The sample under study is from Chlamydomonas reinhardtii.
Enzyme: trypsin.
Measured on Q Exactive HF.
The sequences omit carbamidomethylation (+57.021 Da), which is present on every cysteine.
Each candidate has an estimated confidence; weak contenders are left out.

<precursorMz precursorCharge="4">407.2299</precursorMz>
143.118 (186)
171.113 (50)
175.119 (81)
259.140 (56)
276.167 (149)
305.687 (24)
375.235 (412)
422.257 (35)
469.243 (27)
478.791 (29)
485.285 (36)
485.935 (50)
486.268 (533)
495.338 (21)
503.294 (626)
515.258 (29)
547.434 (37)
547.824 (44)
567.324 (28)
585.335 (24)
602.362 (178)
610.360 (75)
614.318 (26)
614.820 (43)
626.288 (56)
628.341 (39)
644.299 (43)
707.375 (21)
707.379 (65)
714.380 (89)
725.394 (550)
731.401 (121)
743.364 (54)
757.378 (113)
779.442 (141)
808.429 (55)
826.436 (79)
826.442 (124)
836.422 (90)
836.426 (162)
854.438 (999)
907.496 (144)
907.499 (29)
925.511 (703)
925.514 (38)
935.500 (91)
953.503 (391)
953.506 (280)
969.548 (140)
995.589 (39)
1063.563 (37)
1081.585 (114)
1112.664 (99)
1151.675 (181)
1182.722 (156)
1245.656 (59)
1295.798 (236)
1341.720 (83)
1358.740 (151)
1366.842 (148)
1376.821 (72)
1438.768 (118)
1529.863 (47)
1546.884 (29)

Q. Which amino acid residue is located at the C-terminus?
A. R, arginine.

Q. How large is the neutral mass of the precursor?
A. 1624.890 Da. Working: subtract the proton mass 1.00728 from the m/z, then multiply by 4.

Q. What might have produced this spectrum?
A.
  AVPIRKDDEVQVTR, probability 99%

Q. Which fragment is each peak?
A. [(175.12, "y1"), (276.17, "y2"), (375.24, "y3"), (503.29, "y4"), (602.36, "y5"), (731.40, "y6"), (1245.66, "y10"), (1358.74, "y11"), (485.94, "y12^3+"), (171.11, "b2"), (259.14, "y2-17"), (485.29, "y4-18"), (486.27, "y4-17"), (585.34, "y5-17"), (714.38, "y6-17"), (614.82, "y10-17^2+"), (1341.72, "y11-17"), (1438.77, "y12-17"), (143.12, "a2"), (495.34, "PIRK internal"), (515.26, "RKDD internal"), (725.39, "PIRKDD internal")]

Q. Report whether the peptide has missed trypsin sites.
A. Missed sites: 2, after R5 and K6.